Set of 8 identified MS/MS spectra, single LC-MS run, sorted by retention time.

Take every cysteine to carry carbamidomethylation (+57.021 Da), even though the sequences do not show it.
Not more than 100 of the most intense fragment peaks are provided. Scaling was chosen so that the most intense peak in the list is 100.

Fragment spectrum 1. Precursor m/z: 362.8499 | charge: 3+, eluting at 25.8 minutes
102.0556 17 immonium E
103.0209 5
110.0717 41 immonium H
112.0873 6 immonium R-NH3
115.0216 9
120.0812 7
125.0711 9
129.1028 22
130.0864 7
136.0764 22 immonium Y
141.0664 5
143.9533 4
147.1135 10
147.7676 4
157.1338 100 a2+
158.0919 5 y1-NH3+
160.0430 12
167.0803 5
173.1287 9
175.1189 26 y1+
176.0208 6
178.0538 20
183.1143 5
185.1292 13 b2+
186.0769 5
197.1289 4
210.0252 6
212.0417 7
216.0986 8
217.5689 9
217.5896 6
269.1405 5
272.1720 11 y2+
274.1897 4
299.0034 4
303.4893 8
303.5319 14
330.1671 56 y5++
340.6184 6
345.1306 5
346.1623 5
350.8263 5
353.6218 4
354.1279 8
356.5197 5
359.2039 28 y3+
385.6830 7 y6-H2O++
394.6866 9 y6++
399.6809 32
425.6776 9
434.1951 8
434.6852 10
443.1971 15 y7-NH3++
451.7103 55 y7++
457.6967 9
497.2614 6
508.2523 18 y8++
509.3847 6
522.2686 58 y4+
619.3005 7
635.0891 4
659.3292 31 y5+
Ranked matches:
1. AINEHYSPR	secure
Formula: C47H71N15O15 | Explained intensity: 60% | Measured neutral mass: 1085.528 Da | Residues the ladder does not order: none

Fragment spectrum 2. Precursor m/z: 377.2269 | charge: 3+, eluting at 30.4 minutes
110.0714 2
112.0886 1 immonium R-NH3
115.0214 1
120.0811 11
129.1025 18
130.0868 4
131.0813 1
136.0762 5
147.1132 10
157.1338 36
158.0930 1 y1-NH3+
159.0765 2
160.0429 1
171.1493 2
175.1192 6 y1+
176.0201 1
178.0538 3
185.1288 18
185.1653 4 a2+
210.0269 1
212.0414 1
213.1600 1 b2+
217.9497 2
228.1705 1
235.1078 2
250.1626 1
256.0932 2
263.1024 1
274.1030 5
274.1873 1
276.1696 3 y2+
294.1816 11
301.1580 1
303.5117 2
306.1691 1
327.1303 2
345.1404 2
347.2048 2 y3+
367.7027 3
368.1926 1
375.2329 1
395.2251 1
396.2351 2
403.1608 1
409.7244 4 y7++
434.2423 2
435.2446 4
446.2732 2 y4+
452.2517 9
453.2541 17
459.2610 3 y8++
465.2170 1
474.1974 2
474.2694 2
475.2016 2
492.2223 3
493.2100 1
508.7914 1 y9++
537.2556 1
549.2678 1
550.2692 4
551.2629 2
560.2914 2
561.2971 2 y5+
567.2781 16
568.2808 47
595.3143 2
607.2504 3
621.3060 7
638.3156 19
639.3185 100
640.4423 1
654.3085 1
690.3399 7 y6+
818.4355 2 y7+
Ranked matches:
1. IVVKEDVATR	probable
Formula: C49H88N14O16 | Explained intensity: 9% | Measured neutral mass: 1128.659 Da | Residues the ladder does not order: none

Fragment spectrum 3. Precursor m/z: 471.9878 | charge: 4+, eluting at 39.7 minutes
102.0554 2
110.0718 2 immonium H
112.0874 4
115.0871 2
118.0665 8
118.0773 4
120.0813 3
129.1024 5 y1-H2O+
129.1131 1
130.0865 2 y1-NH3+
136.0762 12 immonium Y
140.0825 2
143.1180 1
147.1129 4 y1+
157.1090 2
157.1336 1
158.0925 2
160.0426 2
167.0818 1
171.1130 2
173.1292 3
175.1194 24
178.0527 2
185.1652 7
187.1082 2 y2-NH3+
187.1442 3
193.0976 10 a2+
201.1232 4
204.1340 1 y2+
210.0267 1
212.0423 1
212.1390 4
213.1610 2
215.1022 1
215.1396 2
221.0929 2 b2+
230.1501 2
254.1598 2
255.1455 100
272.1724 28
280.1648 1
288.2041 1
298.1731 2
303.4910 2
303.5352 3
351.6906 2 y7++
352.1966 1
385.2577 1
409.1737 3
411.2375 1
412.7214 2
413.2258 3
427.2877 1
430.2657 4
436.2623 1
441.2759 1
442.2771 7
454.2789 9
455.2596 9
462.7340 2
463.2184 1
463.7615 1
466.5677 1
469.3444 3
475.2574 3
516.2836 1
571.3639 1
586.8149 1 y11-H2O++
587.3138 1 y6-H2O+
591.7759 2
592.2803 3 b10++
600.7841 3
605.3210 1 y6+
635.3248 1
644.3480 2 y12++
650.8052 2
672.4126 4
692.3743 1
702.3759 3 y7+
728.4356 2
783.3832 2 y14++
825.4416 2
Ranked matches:
1. GYVDYPHTHLPSNSLGK	probable
Formula: C85H125N23O26 | Explained intensity: 15% | Measured neutral mass: 1883.922 Da | Residues the ladder does not order: G1-Y2, D4-Y5, P6-L10, S12-L15

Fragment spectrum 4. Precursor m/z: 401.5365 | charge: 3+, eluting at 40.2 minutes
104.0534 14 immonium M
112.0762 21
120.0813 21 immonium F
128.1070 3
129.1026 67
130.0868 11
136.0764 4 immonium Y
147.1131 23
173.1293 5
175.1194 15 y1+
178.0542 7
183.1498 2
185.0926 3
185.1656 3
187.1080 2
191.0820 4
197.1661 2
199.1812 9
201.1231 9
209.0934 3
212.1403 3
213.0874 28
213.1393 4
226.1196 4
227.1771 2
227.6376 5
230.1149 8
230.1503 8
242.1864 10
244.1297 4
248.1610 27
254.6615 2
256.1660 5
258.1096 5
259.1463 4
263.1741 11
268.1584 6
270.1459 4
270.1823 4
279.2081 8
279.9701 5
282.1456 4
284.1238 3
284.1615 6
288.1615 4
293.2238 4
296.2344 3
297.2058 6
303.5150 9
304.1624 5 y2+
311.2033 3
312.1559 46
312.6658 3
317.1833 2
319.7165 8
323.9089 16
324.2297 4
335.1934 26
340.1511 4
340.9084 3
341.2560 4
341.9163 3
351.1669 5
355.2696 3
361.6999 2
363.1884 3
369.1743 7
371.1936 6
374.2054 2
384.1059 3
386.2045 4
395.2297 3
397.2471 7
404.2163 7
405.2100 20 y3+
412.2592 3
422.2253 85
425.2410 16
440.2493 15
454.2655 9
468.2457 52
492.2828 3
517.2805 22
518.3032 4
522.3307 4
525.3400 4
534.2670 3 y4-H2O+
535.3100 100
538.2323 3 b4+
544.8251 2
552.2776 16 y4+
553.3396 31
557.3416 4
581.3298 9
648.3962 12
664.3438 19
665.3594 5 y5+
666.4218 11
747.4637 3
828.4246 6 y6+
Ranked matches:
1. MDKYIFTER	probable
Formula: C54H83N13O16S | Explained intensity: 11% | Measured neutral mass: 1201.588 Da | Residues the ladder does not order: M1-K3

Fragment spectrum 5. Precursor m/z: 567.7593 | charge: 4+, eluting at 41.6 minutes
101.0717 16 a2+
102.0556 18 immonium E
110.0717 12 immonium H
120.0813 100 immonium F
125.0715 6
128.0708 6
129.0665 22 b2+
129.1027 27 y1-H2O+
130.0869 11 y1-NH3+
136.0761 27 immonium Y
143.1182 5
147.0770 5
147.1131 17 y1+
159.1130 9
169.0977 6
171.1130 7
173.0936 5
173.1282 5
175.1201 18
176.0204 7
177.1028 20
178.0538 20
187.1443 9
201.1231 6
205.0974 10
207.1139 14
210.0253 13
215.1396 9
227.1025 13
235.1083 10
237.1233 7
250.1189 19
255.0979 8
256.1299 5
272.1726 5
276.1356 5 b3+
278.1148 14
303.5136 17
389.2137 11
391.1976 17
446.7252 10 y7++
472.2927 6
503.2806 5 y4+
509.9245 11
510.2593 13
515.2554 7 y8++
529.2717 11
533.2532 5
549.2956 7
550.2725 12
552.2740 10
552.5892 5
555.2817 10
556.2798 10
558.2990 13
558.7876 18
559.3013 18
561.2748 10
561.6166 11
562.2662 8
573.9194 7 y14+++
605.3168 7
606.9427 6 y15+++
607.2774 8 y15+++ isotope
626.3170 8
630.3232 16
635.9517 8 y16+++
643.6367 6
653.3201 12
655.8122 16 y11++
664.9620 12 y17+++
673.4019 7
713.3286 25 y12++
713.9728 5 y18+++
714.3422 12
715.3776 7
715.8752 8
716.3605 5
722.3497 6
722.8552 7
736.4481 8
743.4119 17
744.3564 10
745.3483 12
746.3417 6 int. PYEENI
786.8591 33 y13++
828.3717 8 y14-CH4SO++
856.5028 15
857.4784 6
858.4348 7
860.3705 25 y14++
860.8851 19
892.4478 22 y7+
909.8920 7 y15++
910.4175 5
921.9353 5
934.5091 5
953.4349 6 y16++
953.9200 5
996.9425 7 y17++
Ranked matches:
1. AGFSSVM(+15.99)FDGSHHPYEENIK	secure
Formula: C100H142N26O33S | Explained intensity: 40% | Measured neutral mass: 2267.008 Da | Residues the ladder does not order: A1-G2, G10-H12, P14-E16, E17-I19

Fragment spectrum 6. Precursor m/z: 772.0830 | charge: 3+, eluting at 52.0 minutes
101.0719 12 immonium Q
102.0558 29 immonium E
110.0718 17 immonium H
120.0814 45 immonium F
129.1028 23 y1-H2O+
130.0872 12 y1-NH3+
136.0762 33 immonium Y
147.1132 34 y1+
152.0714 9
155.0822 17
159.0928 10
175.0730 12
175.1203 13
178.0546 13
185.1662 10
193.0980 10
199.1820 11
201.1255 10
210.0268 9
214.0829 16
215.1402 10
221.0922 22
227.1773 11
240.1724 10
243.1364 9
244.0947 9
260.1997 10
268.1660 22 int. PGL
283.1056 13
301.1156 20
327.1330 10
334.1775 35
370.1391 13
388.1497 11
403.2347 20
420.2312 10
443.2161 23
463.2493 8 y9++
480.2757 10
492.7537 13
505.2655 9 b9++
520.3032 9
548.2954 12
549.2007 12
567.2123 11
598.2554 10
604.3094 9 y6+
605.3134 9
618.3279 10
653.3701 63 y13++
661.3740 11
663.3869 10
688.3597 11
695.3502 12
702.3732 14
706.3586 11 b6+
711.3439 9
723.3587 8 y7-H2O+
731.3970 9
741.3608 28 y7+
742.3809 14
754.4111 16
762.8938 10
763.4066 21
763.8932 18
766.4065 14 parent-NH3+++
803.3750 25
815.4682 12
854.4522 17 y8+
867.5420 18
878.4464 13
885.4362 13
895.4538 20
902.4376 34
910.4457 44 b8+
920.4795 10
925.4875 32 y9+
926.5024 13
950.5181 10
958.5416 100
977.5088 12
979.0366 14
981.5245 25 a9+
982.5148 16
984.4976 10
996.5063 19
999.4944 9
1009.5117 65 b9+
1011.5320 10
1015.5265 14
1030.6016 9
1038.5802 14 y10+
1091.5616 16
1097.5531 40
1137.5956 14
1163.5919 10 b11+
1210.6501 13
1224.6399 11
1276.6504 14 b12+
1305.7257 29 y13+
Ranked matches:
1. RTYVEGFGVPGLIAIHQNGTGK	probable
Formula: C104H164N30O30 | Explained intensity: 36% | Measured neutral mass: 2313.227 Da | Residues the ladder does not order: R1-G6, F7-G8, P10-G11, Q17-G21

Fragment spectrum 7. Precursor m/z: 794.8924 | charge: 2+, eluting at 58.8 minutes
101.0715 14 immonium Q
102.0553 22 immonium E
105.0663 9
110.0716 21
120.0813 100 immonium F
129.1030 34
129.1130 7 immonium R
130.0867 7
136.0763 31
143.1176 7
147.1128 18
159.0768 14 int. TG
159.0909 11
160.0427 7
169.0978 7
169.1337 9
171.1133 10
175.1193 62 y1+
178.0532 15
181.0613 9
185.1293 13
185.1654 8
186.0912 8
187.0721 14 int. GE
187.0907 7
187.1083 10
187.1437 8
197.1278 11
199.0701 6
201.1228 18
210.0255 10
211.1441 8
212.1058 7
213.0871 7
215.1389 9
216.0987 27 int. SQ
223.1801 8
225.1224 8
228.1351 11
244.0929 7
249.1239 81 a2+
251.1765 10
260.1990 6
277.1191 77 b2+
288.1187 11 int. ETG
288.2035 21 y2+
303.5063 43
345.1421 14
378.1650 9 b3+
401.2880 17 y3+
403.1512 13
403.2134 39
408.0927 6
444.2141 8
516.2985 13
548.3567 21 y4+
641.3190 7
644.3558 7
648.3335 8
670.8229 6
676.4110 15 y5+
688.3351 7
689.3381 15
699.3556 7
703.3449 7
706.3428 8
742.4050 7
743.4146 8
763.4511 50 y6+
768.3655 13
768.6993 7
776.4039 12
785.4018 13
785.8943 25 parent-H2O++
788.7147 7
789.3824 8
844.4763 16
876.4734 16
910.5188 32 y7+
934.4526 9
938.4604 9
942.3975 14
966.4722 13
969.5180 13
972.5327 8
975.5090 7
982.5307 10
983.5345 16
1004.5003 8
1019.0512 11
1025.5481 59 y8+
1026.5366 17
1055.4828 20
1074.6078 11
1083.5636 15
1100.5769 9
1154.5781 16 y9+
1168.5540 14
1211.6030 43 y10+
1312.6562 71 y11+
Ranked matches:
1. FETGEDFSQFLIR	secure
Formula: C73H105N17O23 | Explained intensity: 48% | Measured neutral mass: 1587.770 Da | Residues the ladder does not order: F1-E2

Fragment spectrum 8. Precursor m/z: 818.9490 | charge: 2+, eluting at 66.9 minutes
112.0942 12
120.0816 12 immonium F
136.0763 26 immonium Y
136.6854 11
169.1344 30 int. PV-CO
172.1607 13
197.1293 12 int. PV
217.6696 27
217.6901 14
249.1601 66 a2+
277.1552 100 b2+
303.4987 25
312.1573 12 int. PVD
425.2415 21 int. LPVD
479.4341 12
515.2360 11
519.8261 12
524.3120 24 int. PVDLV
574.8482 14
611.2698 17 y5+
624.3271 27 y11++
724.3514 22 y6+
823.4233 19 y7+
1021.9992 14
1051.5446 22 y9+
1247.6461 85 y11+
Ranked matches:
1. LYLPVDLVISDDFK	probable
Formula: C78H121N15O23 | Explained intensity: 75% | Measured neutral mass: 1635.883 Da | Residues the ladder does not order: L1-Y2, P4-V5, D6-L7, S10-K14

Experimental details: Source organism: Cohnella sp. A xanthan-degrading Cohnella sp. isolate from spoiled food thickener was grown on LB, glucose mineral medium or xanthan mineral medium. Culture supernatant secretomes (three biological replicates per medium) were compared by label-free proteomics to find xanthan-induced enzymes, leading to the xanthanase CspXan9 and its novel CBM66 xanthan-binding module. Experimental condition: strain: 56 VKM B-36720; genome: JAZDQE000000000; material: culture supernatant (secretome); extract: in-gel tryptic digest. enzyme=trypsin. Instrument: Q Exactive HF (fragmentation by HCD).